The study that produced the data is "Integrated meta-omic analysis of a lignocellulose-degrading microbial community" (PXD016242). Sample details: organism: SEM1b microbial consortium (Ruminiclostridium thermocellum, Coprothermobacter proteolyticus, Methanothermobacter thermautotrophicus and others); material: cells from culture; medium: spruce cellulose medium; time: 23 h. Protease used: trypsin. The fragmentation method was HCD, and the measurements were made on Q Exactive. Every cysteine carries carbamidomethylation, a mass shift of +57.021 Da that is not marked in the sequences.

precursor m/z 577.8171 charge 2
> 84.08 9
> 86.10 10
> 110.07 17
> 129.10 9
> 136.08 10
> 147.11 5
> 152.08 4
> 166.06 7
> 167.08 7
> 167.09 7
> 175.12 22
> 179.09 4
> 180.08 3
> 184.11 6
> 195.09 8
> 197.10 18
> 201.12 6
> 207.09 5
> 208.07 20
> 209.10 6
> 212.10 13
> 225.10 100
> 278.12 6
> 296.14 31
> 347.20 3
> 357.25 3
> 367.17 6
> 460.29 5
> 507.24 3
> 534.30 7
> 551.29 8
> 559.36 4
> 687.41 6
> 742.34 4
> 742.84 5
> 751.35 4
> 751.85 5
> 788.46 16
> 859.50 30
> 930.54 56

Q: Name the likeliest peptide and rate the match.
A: SHAATQVLATR
Posterior probability: 99%

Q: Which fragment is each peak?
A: 86.10 = imm L/I; 110.07 = imm H; 175.12 = y1; 197.10 = a2; 207.09 = b2-H2O; 209.10 = int. HA; 225.10 = b2; 278.12 = b3-H2O; 296.14 = b3; 347.20 = y3; 367.17 = b4; 460.29 = y4; 534.30 = y10(2+); 559.36 = y5; 687.41 = y6; 788.46 = y7; 859.50 = y8; 930.54 = y9

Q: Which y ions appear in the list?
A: y1, y3, y4, y5, y6, y7, y8, y9 and y10.

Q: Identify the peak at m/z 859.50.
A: Ion: y8. m/z: 859.50. Corresponds to the last 8 residues (ATQVLATR), charge 1+.